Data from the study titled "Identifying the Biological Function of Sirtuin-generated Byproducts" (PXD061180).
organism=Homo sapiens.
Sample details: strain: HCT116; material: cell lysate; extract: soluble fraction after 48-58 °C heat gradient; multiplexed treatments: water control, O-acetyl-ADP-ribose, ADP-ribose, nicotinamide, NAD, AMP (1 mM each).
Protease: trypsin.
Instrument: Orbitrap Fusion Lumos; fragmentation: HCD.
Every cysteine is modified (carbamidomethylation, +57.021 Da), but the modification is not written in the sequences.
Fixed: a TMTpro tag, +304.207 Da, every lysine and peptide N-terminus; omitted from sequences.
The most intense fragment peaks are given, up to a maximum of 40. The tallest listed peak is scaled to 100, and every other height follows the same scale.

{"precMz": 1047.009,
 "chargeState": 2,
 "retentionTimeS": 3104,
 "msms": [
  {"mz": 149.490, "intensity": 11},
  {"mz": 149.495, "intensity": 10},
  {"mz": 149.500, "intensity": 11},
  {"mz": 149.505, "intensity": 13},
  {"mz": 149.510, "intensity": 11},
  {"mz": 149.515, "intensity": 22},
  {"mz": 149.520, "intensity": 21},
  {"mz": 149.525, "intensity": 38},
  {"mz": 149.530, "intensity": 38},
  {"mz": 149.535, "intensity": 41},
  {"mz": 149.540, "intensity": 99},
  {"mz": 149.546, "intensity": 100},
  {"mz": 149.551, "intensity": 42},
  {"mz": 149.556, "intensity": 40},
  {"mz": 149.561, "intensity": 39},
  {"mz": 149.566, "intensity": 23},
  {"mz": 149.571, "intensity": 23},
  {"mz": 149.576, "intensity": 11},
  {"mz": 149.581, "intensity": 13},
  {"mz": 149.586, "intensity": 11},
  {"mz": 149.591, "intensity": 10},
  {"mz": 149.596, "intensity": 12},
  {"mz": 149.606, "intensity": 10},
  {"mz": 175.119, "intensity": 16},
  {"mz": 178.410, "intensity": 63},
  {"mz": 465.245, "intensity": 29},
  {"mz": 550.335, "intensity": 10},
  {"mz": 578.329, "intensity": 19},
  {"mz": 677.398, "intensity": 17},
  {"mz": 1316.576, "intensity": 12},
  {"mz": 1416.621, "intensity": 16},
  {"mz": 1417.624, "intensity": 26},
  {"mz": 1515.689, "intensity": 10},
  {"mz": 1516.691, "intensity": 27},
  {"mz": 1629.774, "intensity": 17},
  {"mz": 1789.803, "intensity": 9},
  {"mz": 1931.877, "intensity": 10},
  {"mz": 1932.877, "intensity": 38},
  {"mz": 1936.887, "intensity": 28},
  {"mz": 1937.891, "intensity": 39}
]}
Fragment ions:
175.119  y1
1416.621  y12
1515.689  y13
465.245  b1
578.329  b2
677.398  b3
550.335  a2
1417.624  y12 M+1
Putative peptide: CIVTSTYGWTANMER - 80%